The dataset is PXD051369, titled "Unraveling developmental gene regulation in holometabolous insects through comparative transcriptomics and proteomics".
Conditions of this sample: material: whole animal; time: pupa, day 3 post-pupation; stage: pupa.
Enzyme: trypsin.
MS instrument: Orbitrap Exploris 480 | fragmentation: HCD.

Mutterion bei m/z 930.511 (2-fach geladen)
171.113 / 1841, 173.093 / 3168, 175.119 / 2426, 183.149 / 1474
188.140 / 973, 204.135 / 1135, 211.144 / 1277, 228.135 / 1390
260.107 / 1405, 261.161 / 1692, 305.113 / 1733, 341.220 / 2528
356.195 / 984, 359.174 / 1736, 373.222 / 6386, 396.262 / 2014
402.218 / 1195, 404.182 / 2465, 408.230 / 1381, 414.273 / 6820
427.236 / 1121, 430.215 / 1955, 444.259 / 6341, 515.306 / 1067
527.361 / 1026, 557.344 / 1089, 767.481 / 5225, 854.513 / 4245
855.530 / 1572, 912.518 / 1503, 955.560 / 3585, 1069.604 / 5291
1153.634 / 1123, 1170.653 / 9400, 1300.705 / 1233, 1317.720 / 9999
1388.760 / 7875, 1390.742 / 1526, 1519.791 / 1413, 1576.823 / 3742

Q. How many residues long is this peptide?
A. Residue count: 18.

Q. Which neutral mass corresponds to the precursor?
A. 1859.007 Da, found by subtracting 1.00728 from the m/z and multiplying the difference by 2.

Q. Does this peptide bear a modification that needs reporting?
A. No modifications to list.

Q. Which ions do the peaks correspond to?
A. b2 = 171.113, y1 = 175.119, int(PL-CO) = 183.149, int(PL) = 211.144, int(GMA) = 260.107, b4 = 341.220, y3-NH3 = 356.195, y3 = 373.222, int(TNTS) = 404.182, y4-NH3 = 427.236, y4 = 444.259, y5 = 557.344, y7 = 767.481, y8 = 854.513, y9 = 955.560, y10 = 1069.604, y11-NH3 = 1153.634, y11 = 1170.653, y12-NH3 = 1300.705, y12 = 1317.720, y13 = 1388.760, y14 = 1519.791, y15 = 1576.823

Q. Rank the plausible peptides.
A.
#1 GLIGMAFTNTSPLLAPTR (firm, 99%)